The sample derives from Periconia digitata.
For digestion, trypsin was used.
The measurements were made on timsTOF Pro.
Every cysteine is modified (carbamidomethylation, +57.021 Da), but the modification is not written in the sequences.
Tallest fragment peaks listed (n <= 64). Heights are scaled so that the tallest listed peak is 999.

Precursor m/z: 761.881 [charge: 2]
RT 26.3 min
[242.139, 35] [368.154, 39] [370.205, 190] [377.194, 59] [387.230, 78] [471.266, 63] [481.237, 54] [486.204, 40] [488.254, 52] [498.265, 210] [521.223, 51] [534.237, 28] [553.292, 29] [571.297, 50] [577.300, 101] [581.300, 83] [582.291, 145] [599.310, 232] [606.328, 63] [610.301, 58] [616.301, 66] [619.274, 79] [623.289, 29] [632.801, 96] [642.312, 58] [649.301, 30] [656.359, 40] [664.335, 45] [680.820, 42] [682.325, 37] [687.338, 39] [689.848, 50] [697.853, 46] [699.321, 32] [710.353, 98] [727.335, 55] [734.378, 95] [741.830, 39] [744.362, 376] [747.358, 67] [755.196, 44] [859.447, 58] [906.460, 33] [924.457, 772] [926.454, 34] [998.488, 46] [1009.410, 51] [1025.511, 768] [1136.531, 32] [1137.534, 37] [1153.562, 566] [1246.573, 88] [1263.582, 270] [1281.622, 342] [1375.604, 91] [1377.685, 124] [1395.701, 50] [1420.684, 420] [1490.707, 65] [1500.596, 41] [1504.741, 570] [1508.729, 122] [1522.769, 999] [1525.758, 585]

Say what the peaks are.
1522.77 -> prec, 924.46 -> y8, 1025.51 -> y9, 1153.56 -> y10, 744.36 -> b7-H2O, 1281.62 -> y11, 599.31 -> b6, 498.27 -> b5, 370.21 -> b4, 582.29 -> b6-NH3, 1377.69 -> y12-NH3, 632.80 -> y11-NH3^2+, 581.30 -> b6-H2O, 377.19 -> y3, 481.24 -> b5-NH3, 697.85 -> y12^2+, 664.34 -> y6, 1137.53 -> y10-NH3 iso1, 906.46 -> y8-H2O, 1136.53 -> y10-NH3

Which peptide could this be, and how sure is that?
  GALQQTYPSSLMAR: confident, 99%